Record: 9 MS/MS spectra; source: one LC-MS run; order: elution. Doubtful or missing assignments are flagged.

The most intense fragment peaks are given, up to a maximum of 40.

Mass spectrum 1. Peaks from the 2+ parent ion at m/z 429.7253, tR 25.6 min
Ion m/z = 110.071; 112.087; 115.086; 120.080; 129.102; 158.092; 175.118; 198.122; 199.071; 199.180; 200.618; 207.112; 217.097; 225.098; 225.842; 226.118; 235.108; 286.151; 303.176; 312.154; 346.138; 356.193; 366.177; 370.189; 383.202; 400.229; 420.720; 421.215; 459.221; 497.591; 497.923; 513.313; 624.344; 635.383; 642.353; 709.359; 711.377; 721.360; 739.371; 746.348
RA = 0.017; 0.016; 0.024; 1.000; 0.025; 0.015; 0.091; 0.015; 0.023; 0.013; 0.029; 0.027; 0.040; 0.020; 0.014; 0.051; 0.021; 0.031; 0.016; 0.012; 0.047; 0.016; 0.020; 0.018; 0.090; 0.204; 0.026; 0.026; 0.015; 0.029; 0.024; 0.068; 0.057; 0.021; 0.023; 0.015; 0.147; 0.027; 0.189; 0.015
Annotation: {"y1+": 175.118, "y2+": 303.176, "y3+": 400.229, "y4+": 513.313, "y5+": 624.344, "y6+": 711.377, "y6++": 356.193, "b2+": 235.108, "b3+": 346.138, "b4+": 459.221, "y1-NH3+": 158.092, "y2-NH3+": 286.151, "y3-NH3+": 383.202, "b2-H2O+": 217.097, "a2+": 207.112, "precursor-H2O++": 420.720, "precursor-NH3++": 421.215, "internal PQ-CO": 198.122, "internal SE[Dehydrated]": 199.071, "internal PQ": 226.118, "internal SE[Dehydrated]I": 312.154, "imm. R-NH3": 112.087, "imm. F": 120.080}
Top candidate: FSE[Dehydrated]IPQR
ID confidence: uncertain
Alternative assignments: FS[Dehydrated]EIPQR [outside chance]

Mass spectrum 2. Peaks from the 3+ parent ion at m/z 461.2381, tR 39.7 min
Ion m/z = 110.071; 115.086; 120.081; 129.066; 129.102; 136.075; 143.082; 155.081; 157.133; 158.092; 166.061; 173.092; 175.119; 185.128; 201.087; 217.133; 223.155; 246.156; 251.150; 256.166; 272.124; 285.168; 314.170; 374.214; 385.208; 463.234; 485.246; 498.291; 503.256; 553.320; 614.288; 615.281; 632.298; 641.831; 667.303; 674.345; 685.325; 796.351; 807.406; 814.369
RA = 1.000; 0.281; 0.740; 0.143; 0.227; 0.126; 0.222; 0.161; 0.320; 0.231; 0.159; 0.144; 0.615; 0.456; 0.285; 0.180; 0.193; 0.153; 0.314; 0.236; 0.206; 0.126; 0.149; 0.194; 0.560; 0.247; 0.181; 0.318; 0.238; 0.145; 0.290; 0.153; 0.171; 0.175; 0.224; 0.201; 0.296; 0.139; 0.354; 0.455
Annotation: {"y1+": 175.119, "y2+": 246.156, "y3+": 374.214, "y4+": 503.256, "y5+": 614.288, "y6+": 685.325, "b2+": 185.128, "b3+": 256.166, "b4+": 385.208, "b5+": 498.291, "y1-NH3+": 158.092, "y4-H2O+": 485.246, "y7-NH3+": 796.351, "a2+": 157.133, "internal AA-CO": 115.086, "internal AA": 143.082, "internal AE-CO": 173.092, "internal AE": 201.087, "internal AAE": 272.124, "internal AEI": 314.170}
Top candidate: IAAEIAQAE[Dehydrated]EQAR
ID confidence: favoured
Alternative assignments: IAAEIAQAEE[Dehydrated]QAR [outside chance]

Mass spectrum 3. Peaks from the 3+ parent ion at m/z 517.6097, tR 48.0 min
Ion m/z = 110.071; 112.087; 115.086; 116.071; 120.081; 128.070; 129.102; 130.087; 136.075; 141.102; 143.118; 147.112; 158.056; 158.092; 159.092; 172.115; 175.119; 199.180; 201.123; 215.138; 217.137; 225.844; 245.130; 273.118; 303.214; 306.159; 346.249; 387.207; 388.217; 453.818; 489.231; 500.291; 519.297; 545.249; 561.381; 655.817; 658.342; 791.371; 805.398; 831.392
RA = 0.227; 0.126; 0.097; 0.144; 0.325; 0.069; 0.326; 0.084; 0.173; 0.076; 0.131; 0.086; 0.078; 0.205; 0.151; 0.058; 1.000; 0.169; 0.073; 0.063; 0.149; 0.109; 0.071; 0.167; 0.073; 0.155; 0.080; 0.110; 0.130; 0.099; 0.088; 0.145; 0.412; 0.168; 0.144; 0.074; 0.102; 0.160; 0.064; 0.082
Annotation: no ion series assigned
Top candidate: unassigned

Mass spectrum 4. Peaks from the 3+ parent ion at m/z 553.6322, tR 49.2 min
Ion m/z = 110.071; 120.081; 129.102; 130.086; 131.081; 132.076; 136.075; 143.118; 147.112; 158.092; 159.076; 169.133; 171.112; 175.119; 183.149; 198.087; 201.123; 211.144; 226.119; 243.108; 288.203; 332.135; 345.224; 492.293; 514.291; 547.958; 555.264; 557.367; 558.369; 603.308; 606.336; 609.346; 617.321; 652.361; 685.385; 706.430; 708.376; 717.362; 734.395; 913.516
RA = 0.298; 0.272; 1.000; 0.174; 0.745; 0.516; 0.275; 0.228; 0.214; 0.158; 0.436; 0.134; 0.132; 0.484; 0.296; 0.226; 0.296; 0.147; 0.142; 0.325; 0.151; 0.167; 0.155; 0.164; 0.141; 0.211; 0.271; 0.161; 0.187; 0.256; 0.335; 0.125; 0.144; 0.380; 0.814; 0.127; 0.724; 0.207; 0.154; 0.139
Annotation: {"y1+": 175.119, "y2+": 288.203, "y3+": 345.224, "y4+": 492.293, "y5+": 606.336, "y6+": 734.395, "y1-NH3+": 158.092, "y6-NH3+": 717.362, "b2-H2O+": 226.119, "precursor-NH3+++": 547.958, "imm. F": 120.081}
Top candidate: N[Deamidated]KEKPVDLQNFGLR
ID confidence: probable
Alternative assignments: none close

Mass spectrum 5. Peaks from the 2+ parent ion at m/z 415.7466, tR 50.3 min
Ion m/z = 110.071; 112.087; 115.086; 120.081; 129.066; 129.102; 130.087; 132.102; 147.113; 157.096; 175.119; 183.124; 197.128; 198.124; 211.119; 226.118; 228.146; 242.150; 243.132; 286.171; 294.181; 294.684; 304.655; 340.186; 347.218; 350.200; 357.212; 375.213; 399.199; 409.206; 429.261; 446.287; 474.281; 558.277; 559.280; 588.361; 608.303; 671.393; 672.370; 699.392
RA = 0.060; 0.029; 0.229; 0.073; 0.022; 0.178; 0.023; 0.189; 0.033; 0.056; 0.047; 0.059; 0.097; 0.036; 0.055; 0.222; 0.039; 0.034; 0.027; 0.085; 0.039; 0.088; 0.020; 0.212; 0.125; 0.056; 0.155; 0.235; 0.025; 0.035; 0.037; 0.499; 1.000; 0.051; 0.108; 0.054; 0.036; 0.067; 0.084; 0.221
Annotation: {"y1+": 132.102, "y3+": 357.212, "b2+": 228.146, "b3+": 375.213, "b4+": 474.281, "b5++": 286.171, "b6+": 699.392, "b6++": 350.200, "y2-H2O+": 242.150, "y2-NH3+": 243.132, "y3-NH3+": 340.186, "b2-NH3+": 211.119, "a3+": 347.218, "a4+": 446.287, "a6+": 671.393, "internal VP": 197.128, "internal PQ-CO": 198.124, "internal PQ": 226.118, "imm. R-NH3": 112.087, "imm. F": 120.081}
Top candidate: RAFVPQL
ID confidence: probable
Alternative assignments: none close

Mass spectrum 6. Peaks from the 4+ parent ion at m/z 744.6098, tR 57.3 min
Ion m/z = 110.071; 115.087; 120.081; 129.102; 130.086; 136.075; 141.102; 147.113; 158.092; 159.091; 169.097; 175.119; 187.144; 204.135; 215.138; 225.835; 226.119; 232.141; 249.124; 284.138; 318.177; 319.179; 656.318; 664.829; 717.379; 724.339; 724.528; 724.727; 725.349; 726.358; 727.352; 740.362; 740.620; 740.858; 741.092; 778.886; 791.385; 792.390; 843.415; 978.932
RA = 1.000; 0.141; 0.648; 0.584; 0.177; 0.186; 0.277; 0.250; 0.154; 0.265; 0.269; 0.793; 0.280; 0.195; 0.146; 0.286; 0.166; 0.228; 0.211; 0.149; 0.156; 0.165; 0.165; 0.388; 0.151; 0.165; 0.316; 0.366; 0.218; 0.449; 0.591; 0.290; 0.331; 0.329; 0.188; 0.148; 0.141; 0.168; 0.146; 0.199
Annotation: {"y1+": 175.119, "y12++": 664.829, "y14++": 778.886, "y15++": 843.415, "b2+": 215.138, "y1-NH3+": 158.092, "y12-NH3++": 656.318, "a2+": 187.144, "precursor-NH3++++": 740.362}
Top candidate: TLDTAK[Carbamidomethyl]EMEITEVEPPGRLDSSTQDR
ID confidence: outside chance
Alternative assignments: TLDTAKEM[Carbamidomethyl]EITEVEPPGRLDSSTQDR [outside chance]

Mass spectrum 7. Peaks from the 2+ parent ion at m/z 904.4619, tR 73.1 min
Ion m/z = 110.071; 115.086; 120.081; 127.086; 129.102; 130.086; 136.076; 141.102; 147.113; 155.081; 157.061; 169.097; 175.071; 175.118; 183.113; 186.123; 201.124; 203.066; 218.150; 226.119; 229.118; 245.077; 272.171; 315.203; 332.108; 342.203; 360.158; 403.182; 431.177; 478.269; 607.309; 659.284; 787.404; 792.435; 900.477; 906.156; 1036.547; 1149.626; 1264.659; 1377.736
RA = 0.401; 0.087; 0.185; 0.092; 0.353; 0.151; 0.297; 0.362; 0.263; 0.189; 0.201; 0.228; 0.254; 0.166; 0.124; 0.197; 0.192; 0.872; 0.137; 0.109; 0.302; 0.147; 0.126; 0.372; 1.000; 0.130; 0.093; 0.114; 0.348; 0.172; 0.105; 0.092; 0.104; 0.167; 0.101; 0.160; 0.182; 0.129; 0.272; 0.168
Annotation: {"y1+": 147.113, "y2+": 218.150, "y3+": 315.203, "y4+": 478.269, "y5+": 607.309, "y8+": 1036.547, "y9+": 1149.626, "y10+": 1264.659, "y11+": 1377.736, "b2+": 203.066, "b3+": 332.108, "b4+": 431.177, "b6+": 659.284, "y1-H2O+": 129.102, "y1-NH3+": 130.086, "y2-NH3+": 201.124, "a2+": 175.071, "a4+": 403.182, "internal PA-CO": 141.102, "internal PA": 169.097, "internal EV": 229.118, "internal DE": 245.077, "internal EVI": 342.203, "internal DLM": 360.158, "imm. Y": 136.076}
Top candidate: SDEVIDLMIK[Carbamidomethyl]EYPAK
ID confidence: favoured
Alternative assignments: none close

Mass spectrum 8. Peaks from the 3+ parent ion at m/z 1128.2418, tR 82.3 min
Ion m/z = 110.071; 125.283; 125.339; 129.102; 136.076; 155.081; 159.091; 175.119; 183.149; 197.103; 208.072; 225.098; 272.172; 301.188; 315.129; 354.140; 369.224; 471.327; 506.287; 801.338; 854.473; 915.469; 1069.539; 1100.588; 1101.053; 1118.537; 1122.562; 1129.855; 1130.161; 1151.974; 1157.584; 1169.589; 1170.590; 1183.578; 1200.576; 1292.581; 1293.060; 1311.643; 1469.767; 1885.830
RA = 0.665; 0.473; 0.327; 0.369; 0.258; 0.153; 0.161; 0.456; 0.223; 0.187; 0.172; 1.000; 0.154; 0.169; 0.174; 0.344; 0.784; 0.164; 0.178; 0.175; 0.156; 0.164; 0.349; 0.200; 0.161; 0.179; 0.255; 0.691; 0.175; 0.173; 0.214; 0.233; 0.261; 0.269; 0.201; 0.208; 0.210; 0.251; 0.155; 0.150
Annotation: no ion series assigned
Top candidate: unassigned

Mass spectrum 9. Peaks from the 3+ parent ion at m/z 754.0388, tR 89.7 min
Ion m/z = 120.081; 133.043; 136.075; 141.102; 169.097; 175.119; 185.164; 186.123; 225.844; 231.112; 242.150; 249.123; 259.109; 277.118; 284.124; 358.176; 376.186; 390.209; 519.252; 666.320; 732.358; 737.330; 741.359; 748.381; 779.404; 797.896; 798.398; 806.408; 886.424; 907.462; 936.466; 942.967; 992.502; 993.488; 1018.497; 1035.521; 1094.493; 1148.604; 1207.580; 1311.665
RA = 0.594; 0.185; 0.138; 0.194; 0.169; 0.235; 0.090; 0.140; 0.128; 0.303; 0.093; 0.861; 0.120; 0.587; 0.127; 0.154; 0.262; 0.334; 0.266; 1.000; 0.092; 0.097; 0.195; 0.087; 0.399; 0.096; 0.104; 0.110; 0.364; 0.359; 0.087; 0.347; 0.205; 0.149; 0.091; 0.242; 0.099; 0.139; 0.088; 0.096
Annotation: {"y1+": 175.119, "y3+": 390.209, "y4+": 519.252, "y5+": 666.320, "y6+": 779.404, "y7+": 907.462, "y8+": 1035.521, "y9+": 1148.604, "y10+": 1311.665, "y12++": 806.408, "y13++": 886.424, "y14++": 942.967, "y15++": 992.502, "b2+": 277.118, "b3+": 376.186, "b11++": 741.359, "b12++": 797.896, "y8-NH3+": 1018.497, "b2-H2O+": 259.109, "b3-H2O+": 358.176, "b8-H2O+": 1094.493, "b9-H2O+": 1207.580, "b11-H2O++": 732.358, "a2+": 249.123, "internal LQ": 242.150, "imm. F": 120.081, "imm. C(cam)": 133.043, "imm. Y": 136.075, "b12++ M+1": 798.398}
Top candidate: EFVIC[Carbamidomethyl]DK[Carbamidomethyl]YLQQIFESQR
ID confidence: favoured
Alternative assignments: EFVIC[Carbamidomethyl]D[Carbamidomethyl]KYLQQIFESQR [outside chance]

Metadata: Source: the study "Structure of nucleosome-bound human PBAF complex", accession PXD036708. Origin (species): Homo sapiens. The sample: strain: Expi293F; material: purified recombinant PBAF complex bound to acetylated nucleosome; treatment: DSS cross-linking with ADP-BeF3. Digested with trypsin. How were the spectra acquired? On Q Exactive, using HCD.